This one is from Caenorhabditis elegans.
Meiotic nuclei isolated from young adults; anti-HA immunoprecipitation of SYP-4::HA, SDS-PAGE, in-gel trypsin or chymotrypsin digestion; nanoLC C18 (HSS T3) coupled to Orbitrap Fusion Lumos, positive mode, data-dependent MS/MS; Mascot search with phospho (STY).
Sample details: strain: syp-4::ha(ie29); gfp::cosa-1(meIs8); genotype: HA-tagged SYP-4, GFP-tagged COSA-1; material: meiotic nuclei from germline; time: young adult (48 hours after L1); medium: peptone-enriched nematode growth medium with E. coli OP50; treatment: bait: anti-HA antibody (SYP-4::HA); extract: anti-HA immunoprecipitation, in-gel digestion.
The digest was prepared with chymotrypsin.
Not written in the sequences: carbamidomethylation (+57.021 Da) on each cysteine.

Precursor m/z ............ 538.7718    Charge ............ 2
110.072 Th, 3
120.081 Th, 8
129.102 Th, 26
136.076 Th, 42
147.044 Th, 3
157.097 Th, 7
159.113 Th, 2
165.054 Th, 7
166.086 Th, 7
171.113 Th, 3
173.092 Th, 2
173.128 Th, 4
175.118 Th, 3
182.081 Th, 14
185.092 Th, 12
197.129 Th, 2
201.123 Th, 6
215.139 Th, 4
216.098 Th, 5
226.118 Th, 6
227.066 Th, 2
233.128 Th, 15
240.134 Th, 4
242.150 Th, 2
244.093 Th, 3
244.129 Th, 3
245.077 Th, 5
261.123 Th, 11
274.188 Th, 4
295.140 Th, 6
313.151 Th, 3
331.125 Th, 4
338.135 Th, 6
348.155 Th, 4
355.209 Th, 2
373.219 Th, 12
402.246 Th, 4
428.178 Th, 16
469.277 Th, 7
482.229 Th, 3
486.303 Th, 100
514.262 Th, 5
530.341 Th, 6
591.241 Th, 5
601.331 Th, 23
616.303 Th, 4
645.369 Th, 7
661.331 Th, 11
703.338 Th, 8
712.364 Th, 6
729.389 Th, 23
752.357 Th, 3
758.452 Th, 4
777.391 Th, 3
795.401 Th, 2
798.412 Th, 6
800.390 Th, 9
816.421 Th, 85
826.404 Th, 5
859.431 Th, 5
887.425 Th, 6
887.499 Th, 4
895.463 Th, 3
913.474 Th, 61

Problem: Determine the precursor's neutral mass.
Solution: (m/z − 1.00728) × 2 = 1075.529 Da.

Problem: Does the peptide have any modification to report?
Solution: None.

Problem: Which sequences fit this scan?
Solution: YPSQDPTRL
How sure: very high
Other candidates: n/a

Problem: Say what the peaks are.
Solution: 486.303 (y4+); 816.421 (y7+); 913.474 (y8+); 136.076 (Imm-Y); 729.389 (y6+); 601.331 (y5+); 428.178 (internal PSQD); 233.128 (a2+); 185.092 (internal PS); 261.123 (b2+); 157.097 (internal PS-CO); 469.277 (y4-NH3+); 295.140 (internal PSQ-H2O); 798.412 (y7-H2O+); 712.364 (y6-NH3+); 591.241 (b5+); 216.098 (internal SQ); 331.125 (internal SQD); 348.155 (b3+); 895.463 (y8-H2O+); 244.093 (internal QD); 313.151 (internal PSQ); 355.209 (internal PTR)

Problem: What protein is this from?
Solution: Pre-mRNA-splicing factor RBM22 (rbm-22, Q22412), residues 392 to 400.

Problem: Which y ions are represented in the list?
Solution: y4, y5, y6, y7 and y8.

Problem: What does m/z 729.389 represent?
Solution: The signal at m/z 729.389 is annotated y6+: the last 6 residues (QDPTRL), charge 1+.